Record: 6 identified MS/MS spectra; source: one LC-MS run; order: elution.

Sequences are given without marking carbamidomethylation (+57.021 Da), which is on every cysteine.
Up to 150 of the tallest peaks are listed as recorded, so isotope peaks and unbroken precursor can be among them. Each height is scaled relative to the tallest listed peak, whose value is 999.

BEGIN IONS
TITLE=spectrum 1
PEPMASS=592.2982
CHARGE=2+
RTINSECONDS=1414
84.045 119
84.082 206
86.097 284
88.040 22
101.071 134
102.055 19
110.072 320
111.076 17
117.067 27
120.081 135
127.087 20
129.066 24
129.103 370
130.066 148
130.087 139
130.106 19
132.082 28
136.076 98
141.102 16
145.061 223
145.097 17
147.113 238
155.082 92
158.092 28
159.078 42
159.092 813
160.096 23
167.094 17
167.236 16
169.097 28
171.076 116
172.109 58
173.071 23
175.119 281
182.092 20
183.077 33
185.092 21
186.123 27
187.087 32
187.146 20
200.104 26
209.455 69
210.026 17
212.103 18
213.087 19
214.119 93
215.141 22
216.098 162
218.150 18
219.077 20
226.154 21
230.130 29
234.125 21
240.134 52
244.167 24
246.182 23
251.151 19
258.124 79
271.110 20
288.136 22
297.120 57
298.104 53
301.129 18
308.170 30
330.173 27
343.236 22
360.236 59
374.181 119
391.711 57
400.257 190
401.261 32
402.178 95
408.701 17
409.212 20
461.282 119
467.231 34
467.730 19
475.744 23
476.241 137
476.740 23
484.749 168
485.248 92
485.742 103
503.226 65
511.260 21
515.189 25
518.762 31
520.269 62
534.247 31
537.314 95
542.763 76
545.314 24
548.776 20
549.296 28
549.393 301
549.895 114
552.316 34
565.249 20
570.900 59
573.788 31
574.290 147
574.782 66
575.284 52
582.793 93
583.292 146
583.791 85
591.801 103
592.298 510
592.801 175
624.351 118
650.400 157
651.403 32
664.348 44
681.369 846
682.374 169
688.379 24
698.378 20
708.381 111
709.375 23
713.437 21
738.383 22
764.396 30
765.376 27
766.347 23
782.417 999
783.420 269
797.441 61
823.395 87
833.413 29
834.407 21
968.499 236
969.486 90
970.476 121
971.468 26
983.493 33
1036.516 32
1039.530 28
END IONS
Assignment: SGAWTGYTGKR (prob. 99%)
Assigned peaks: 782.42 is y(7); 681.37 is y(6); 159.09 is W immonium; 592.30 is p^2; 175.12 is y(1); 783.42 is y(7) 13C; 968.50 is y(8); 145.06 is b(2); 84.08 is K-17 immonium; 592.80 is p^2 13C; 682.37 is y(6) 13C; 484.75 is y(8)^2; 216.10 is b(3); 583.29 is p-18^2; 476.24 is y(8)-17^2; 101.07 is int GA-28; 374.18 is a(4); 461.28 is y(4); 624.35 is y(5); 136.08 is Y immonium; 402.18 is b(4); 485.25 is y(8)^2 13C; 583.79 is p-18^2 13C; 258.12 is int AW; 503.23 is b(5); 520.27 is y(9)^2; 360.24 is y(3); 391.71 is y(7)^2; 664.35 is y(6)-17; 159.08 is int TG; 230.13 is int AW-28; 158.09 is y(1)-17; 1039.53 is y(9); 117.07 is a(2); 186.12 is int GK; 129.07 is int GA; 475.74 is y(8)-18^2; 160.10 is W immonium 13C; 476.74 is y(8)-17^2 13C; 288.14 is int WT; 511.26 is y(9)-18^2; 548.78 is y(10)^2

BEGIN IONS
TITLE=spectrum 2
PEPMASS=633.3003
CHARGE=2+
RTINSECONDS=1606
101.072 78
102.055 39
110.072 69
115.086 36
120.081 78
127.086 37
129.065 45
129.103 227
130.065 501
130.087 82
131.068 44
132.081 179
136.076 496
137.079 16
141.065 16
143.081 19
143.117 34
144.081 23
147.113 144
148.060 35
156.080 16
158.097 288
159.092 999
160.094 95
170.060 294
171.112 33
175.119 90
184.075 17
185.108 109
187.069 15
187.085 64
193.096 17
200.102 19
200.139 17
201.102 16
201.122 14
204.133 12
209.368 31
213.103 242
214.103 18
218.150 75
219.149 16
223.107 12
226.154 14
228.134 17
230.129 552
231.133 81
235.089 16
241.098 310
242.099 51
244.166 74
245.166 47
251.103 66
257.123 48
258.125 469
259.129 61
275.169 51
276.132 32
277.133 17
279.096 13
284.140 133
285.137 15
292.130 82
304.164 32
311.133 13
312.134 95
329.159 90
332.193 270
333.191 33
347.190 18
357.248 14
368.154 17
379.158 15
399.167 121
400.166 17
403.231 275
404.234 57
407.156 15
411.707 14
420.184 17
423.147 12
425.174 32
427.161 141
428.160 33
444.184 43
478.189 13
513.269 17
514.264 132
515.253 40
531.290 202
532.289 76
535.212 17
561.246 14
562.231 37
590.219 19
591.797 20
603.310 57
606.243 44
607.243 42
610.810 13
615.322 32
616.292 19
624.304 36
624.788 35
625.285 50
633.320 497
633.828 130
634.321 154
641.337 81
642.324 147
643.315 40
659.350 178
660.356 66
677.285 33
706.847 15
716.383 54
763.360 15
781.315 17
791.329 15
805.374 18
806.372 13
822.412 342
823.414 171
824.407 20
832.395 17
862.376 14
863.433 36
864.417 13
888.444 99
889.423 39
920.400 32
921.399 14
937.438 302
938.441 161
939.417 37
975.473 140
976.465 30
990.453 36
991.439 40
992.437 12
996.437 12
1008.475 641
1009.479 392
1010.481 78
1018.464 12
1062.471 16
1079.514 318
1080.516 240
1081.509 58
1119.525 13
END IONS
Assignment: WAADYQQAGGAK (prob. 99%)
Assigned peaks: 159.09 is W immonium; 1008.48 is y(10); 230.13 is a(2); 136.08 is Y immonium; 258.13 is b(2); 1009.48 is y(10) 13C; 822.41 is y(8); 1079.51 is y(11); 937.44 is y(9); 403.23 is y(5); 332.19 is y(4); 1080.52 is y(11) 13C; 129.10 is y(1)-18; 531.29 is y(6); 659.35 is y(7); 823.41 is y(8) 13C; 938.44 is y(9) 13C; 642.32 is y(7)-17; 147.11 is y(1); 514.26 is y(6)-17; 160.09 is W immonium 13C; 329.16 is b(3); 130.09 is y(1)-17; 292.13 is int YQ; 231.13 is a(2) 13C; 1010.48 is y(10) 13C2; 101.07 is Q immonium; 532.29 is y(6) 13C; 218.15 is y(2); 251.10 is int DY-28; 660.36 is y(7) 13C; 259.13 is b(2) 13C; 404.23 is y(5) 13C; 275.17 is y(3); 625.29 is p-17^2 13C; 257.12 is int QQ; 129.07 is int AG; 444.18 is b(4); 115.09 is int AA-28; 624.79 is p-17^2; 143.08 is int AA; 200.10 is int QA; 535.21 is int DYQQ; 200.14 is y(2)-18; 137.08 is Y immonium 13C; 407.16 is int DYQ; 201.12 is y(2)-17; 411.71 is y(8)^2; 279.10 is int DY

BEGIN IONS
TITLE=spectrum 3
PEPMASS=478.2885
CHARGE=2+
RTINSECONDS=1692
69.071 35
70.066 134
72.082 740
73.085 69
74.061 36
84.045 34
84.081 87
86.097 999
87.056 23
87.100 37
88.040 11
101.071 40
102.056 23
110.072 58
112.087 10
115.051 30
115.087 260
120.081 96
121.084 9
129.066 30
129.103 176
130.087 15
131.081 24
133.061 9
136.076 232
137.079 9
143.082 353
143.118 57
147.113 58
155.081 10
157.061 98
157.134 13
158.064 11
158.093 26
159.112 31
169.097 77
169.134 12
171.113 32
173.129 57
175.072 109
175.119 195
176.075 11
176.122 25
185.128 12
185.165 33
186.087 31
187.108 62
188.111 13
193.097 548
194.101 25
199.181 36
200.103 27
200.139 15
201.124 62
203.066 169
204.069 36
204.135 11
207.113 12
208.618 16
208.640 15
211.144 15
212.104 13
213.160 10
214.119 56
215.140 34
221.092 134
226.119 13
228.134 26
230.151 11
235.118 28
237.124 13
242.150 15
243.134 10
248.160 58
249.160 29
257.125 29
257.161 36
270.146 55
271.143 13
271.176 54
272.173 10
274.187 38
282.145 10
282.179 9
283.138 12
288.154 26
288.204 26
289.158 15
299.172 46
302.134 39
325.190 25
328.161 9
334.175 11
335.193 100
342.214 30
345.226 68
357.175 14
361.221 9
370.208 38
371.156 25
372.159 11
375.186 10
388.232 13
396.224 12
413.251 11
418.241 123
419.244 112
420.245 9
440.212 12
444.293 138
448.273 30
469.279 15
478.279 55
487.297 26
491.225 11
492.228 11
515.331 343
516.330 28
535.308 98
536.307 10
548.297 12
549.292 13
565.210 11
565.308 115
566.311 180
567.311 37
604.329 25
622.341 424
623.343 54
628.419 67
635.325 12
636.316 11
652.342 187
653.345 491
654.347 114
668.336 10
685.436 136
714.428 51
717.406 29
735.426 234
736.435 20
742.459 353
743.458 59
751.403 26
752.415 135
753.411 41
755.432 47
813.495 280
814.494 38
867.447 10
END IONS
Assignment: AAAGGLAVAVR (prob. 99%)
Assigned peaks: 86.10 is L/I immonium; 72.08 is V immonium; 143.08 is b(2); 742.46 is y(8); 515.33 is y(5); 813.50 is y(9); 115.09 is a(2); 175.12 is y(1); 444.29 is y(4); 685.44 is y(7); 73.09 is V immonium 13C; 345.23 is y(3); 628.42 is y(6); 743.46 is y(8) 13C; 143.12 is int GL-28; 214.12 is b(3); 299.17 is int AGGL; 101.07 is int AG-28; 814.49 is y(9) 13C; 274.19 is y(2); 87.10 is L/I immonium 13C; 257.16 is y(2)-17; 171.11 is int GL; 186.09 is int AGG; 115.05 is int GG; 129.07 is int AG; 257.13 is int AAGG; 516.33 is y(5) 13C; 200.10 is int AAG; 228.13 is int GGL; 158.09 is y(1)-17; 176.12 is y(1) 13C; 87.06 is int GG-28; 242.15 is int GLA; 469.28 is p-18^2; 157.13 is int LA-28; 271.14 is b(4); 185.13 is int LA; 112.09 is R-17 immonium; 328.16 is b(5)

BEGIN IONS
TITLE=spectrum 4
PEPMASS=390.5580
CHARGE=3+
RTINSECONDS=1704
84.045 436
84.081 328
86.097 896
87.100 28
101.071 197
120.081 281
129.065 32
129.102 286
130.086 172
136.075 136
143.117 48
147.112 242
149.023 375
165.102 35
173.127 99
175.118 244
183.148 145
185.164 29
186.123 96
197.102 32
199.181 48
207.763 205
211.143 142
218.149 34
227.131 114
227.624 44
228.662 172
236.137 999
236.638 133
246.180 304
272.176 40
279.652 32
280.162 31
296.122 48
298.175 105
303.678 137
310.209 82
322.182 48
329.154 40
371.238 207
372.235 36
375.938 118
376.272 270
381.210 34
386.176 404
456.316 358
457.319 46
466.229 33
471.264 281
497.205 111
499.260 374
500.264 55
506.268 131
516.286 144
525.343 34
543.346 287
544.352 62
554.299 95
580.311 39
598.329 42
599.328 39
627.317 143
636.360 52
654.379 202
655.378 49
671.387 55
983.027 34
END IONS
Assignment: GRDGLQSPIVK (prob. 99%)
Assigned peaks: 86.10 is L/I immonium; 84.05 is Q-17 immonium; 386.18 is b(4); 499.26 is b(5); 456.32 is y(4); 84.08 is K-17 immonium; 246.18 is y(2); 543.35 is y(5); 129.10 is y(1)-18; 471.26 is a(5); 147.11 is y(1); 654.38 is y(6)-17; 101.07 is Q immonium; 130.09 is y(1)-17; 228.66 is y(4)^2; 627.32 is b(6); 298.18 is int SPI; 310.21 is int PIV; 544.35 is y(5) 13C; 500.26 is b(5) 13C; 655.38 is y(6)-17 13C; 457.32 is y(4) 13C; 329.15 is b(3); 272.18 is y(5)^2; 197.10 is b(2)-17; 280.16 is int SPI-18; 87.10 is L/I immonium 13C

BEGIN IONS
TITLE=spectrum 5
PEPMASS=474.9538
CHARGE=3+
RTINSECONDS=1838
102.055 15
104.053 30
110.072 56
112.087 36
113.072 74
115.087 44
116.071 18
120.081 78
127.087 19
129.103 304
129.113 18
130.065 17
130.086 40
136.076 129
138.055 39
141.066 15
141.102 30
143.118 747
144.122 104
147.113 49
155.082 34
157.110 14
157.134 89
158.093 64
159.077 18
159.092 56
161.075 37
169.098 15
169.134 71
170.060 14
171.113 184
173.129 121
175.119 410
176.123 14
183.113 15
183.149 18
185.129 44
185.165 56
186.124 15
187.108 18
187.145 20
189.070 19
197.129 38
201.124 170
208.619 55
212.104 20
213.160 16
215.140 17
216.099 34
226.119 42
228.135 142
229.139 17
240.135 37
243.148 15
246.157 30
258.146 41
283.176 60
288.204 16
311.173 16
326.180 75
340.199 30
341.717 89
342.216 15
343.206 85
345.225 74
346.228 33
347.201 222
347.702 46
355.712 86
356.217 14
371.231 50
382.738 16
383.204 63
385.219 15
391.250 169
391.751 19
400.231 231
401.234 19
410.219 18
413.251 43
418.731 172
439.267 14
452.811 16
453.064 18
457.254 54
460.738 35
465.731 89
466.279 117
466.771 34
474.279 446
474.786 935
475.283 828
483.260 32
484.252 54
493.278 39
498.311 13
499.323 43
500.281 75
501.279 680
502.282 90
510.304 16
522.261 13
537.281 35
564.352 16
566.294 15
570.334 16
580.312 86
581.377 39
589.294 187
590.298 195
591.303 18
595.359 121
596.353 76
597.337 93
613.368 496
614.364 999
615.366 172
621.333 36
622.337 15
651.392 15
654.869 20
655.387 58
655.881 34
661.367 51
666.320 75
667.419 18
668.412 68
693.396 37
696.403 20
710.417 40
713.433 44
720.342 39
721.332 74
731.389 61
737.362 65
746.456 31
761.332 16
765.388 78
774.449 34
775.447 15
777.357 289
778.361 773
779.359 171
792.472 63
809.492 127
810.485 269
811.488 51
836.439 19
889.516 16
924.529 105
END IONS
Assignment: ISGLKNPVITGPAR (prob. 99%)
Assigned peaks: 614.36 is y(6); 143.12 is int GL-28; 501.28 is y(5); 613.37 is b(6); 175.12 is y(1); 810.49 is y(8); 400.23 is y(4); 347.20 is b(7)-17^2; 171.11 is int GL; 615.37 is y(6) 13C; 201.12 is b(2); 809.49 is b(8); 173.13 is a(2); 595.36 is b(6)-18; 924.53 is y(9); 144.12 is int GL-28 13C; 597.34 is y(6)-17; 502.28 is y(5) 13C; 355.71 is b(7)^2; 343.21 is y(3); 596.35 is y(6)-18; 326.18 is y(3)-17; 169.13 is int PV-28; 158.09 is y(1)-17; 383.20 is y(4)-17; 655.39 is y(13)^2; 185.17 is int VI-28; 484.25 is y(5)-17; 811.49 is y(8) 13C; 371.23 is b(4); 347.70 is b(7)-17^2 13C; 713.43 is y(7); 499.32 is b(5); 413.25 is int GLKN; 226.12 is int GPA; 258.15 is b(3); 710.42 is b(7); 197.13 is int PV; 693.40 is b(7)-17; 240.14 is b(3)-18; 112.09 is R-17 immonium; 155.08 is int GP; 141.10 is int PA-28; 246.16 is y(2); 340.20 is int KNP; 696.40 is y(7)-17; 212.10 is int NP; 187.15 is int IT-28; 127.09 is int GP-28; 401.23 is y(4) 13C; 159.08 is int TG; 129.11 is R immonium; 215.14 is int IT; 311.17 is int NPV; 213.16 is int VI; 183.11 is b(2)-18; 243.15 is int KN; 169.10 is int PA; 141.07 is int TG-18; 439.27 is int KNPV; 176.12 is y(1) 13C; 157.11 is y(1)-18; 356.22 is b(7)^2 13C

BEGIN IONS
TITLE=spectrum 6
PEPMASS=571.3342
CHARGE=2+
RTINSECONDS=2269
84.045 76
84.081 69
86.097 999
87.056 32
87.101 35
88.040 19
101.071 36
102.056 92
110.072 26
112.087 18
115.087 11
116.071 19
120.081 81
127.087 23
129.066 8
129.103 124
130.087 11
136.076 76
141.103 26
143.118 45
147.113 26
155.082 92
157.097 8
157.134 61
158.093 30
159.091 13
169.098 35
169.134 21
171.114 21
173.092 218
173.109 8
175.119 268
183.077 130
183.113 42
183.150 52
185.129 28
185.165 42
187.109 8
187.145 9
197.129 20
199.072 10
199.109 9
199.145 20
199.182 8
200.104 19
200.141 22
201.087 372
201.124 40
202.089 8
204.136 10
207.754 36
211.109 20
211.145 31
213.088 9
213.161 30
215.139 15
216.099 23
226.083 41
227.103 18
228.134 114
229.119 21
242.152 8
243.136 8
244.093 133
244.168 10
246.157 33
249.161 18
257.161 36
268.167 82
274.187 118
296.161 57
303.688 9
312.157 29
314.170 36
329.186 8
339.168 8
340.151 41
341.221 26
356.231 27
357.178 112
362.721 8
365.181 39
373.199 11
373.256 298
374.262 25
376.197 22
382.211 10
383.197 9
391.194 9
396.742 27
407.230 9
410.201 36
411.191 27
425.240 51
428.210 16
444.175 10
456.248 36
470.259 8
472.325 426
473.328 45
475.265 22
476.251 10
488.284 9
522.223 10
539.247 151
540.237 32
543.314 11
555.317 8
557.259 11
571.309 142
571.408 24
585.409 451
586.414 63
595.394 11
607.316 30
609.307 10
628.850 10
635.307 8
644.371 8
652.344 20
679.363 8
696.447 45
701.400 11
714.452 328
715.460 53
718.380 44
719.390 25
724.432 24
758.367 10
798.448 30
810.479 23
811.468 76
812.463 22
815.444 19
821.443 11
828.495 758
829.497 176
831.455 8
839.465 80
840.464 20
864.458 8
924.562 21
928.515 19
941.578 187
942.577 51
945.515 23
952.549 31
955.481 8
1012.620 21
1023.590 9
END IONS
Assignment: EAINELVVVR (prob. 99%)
Assigned peaks: 86.10 is L/I immonium; 828.50 is y(7); 585.41 is y(5); 472.33 is y(4); 201.09 is b(2); 714.45 is y(6); 373.26 is y(3); 175.12 is y(1); 173.09 is a(2); 941.58 is y(8); 829.50 is y(7) 13C; 539.25 is b(5)-18; 244.09 is int NE; 183.08 is b(2)-18; 274.19 is y(2); 228.13 is int IN; 357.18 is int INE; 102.06 is a(1); 84.05 is E-18 immonium; 811.47 is y(7)-17; 586.41 is y(5) 13C; 157.13 is int AI-28; 296.16 is b(3)-18; 715.46 is y(6) 13C; 942.58 is y(8) 13C; 473.33 is y(4) 13C; 696.45 is y(6)-18; 185.17 is int LV-28; 226.08 is int NE-18; 410.20 is b(4)-18; 314.17 is b(3); 257.16 is y(2)-17; 456.25 is int NELV; 87.10 is L/I immonium 13C; 87.06 is N immonium; 213.16 is int LV; 158.09 is y(1)-17; 185.13 is int AI; 411.19 is b(4)-17; 356.23 is y(3)-17; 374.26 is y(3) 13C; 810.48 is y(7)-18; 216.10 is int NE-28; 200.14 is int IN-28; 924.56 is y(8)-17; 1012.62 is y(9); 199.15 is int VV; 112.09 is R-17 immonium; 428.21 is b(4); 215.14 is int EL-28; 557.26 is b(5); 243.14 is int EL; 470.26 is int INEL; 339.17 is int INE-18; 202.09 is b(2) 13C

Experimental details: Sample species: Burkholderia sp. H5.7(2011). Cell pellets lysed in SDS buffer with freeze-thaw and bead beating; SDS-PAGE lanes cut into four sections, in-gel trypsin digestion; nanoLC C18 60 min gradient, Q Exactive HF data-dependent MS/MS; three technical replicates. Recorded for this sample: strain: SRS-46; genome: SAMN08567954; material: cells; treatment: untreated (no uranium); dose: 0 µM uranium; time: 1 day; medium: 4 M medium with 0.04% yeast extract. Enzyme: trypsin.